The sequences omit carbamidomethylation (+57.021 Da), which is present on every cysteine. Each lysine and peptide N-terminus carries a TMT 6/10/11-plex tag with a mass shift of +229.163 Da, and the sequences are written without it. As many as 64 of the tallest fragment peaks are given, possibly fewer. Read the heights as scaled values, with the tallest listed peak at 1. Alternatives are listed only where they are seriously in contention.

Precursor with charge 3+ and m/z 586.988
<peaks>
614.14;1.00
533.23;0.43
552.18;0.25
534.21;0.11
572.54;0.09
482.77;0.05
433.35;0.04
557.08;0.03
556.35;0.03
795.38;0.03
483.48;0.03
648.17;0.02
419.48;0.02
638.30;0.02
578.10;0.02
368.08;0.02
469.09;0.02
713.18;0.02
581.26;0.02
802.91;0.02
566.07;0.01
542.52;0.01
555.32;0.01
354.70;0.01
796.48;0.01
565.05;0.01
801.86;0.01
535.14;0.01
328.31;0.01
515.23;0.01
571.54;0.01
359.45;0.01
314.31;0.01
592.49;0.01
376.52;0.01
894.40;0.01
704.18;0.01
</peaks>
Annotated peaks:
b9++ 614.14
y4+ 533.23
y4+ isotope 534.21
b7++ 482.77
b6++ 433.35
b8++ 556.35
y6+ 795.38
y6+ isotope 796.48
Shortlist:
- RAPTPLVFDPTCR: 99%
Mods: only the fixed ones
Calculated monoisotopic mass: 1757.9450 Da
Matched intensity: 69%
Bonds covered: 4 of 12
Order not shown by the fragments: R1-L6, P10-R13

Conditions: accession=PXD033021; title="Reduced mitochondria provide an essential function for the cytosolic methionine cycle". The origin of the sample is Paratrimastix pyriformis. The sample: material: cells; tmt channels: differential centrifugation subcellular fractions (LOPIT). The peptides result from digestion with trypsin. Instrument and fragmentation method: Orbitrap Fusion, CID. The fragment scans are low resolution (about ±0.5 m/z).